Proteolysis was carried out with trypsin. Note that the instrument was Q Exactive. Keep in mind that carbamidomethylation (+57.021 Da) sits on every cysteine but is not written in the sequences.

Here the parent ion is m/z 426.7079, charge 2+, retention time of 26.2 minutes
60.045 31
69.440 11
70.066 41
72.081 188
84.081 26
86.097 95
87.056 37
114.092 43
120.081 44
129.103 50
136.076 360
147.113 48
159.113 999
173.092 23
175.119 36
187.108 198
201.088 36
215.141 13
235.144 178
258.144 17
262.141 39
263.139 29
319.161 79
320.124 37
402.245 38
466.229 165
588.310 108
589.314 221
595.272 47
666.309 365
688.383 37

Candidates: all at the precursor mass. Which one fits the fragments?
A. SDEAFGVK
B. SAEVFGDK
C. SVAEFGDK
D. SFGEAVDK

C
Matched ions (b and y): 1 for A, 4 for B, 8 for C and 2 for D.

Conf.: 99%
Labelled peaks: 60.045 -> a1, 72.081 -> Imm-V, 84.081 -> Imm-K-NH3, 120.081 -> Imm-F, 129.103 -> y1-H2O, 147.113 -> y1, 159.113 -> a2, 173.092 -> internal AE-CO, 187.108 -> b2, 201.088 -> internal AE, 258.144 -> b3, 262.141 -> y2, 319.161 -> y3, 320.124 -> internal FGD, 466.229 -> y4, 595.272 -> y5, 666.309 -> y6